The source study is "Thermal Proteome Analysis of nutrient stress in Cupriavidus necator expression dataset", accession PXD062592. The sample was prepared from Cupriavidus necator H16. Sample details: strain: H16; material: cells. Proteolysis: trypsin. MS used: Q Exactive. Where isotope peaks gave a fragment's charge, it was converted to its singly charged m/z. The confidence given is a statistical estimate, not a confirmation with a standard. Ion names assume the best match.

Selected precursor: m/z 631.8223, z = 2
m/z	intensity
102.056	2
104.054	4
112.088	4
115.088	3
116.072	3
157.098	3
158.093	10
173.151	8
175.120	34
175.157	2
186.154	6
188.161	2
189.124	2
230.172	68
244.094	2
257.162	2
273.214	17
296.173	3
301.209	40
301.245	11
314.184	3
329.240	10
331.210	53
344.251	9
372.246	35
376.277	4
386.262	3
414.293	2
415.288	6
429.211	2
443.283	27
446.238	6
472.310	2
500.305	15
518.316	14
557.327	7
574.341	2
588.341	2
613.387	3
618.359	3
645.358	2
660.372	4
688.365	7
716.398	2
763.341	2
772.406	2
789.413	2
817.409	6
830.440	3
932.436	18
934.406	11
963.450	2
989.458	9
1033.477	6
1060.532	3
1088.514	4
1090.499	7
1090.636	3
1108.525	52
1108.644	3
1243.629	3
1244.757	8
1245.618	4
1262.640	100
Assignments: 102.06 imm(E); 104.05 imm(M); 112.09 imm(R-NH3); 158.09 y1-NH3; 175.12 y1; 230.17 whole tag; 257.16 y2-NH3; 301.25 a1; 314.18 y3-NH3; 329.24 b1; 331.21 y3; 386.26 b2; 429.21 y4-NH3; 446.24 y4; 472.31 a3; 500.31 b3; 557.33 b4; 660.37 a5; 688.37 b5; 763.34 y7; 789.41 a6; 817.41 b6; 932.44 b7; 934.41 y9; 989.46 b8; 1262.64 precursor
Candidate: [TMT6plex]-VGNGMEDGVR
Probability: 0.99
Other possibilities: none in contention
Modifications: a TMT 6/10/11-plex tag on the N-terminus
Calculated mass: 1261.6288 Da
Error: +1.0 ppm
Intensity explained: 57%
Bonds covered: 9 of 9
Protein match: NADP-dependent succinate-semialdehyde dehydrogenase I (gabD3, Q0K100)
Location: 317-326
Observed mass: 1261.630 Da